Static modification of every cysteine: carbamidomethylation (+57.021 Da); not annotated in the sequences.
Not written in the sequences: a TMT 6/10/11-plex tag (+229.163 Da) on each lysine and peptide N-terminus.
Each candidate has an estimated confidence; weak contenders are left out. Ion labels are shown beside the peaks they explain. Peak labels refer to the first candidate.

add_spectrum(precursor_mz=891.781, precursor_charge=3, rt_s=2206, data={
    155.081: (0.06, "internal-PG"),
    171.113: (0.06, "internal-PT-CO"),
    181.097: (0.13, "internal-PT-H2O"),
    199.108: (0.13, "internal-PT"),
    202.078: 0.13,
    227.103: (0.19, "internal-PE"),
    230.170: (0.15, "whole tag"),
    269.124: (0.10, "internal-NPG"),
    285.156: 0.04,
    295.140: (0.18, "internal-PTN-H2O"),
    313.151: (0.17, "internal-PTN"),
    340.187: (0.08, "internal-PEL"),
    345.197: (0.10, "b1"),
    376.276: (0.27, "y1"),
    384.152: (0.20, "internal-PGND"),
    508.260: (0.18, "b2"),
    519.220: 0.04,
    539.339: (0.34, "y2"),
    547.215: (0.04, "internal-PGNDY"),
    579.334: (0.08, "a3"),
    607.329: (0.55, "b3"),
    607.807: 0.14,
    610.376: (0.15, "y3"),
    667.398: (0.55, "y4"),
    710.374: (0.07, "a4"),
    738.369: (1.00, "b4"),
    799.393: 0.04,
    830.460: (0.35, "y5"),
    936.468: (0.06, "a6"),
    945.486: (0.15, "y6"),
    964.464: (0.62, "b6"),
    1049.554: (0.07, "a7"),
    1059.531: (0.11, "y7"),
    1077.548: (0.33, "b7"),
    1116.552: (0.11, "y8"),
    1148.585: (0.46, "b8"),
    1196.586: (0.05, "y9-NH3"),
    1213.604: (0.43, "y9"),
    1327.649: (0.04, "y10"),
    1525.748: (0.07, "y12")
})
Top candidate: DYVMPELAPTNPGNDYGAYK
P(correct): 99%
Modified residues: only the fixed ones | Theoretical neutral mass: 2672.3198 Da | Protein match: Gfo/Idh/MocA family oxidoreductase (EG352_10395, A0AAD0YW37) | Observed mass: 2672.321 Da | Residues whose order the peaks leave open: P5-E6, P9-T10

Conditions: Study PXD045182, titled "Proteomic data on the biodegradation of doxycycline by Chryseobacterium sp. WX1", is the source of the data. Sampled organism(s): Chryseobacterium sp. P567. Sample details: strain: WX1; material: cells; time: 24 h; medium: doxycycline degradation medium. The digestion used trypsin. Precursors were fragmented using HCD; instrument: Orbitrap Exploris 480.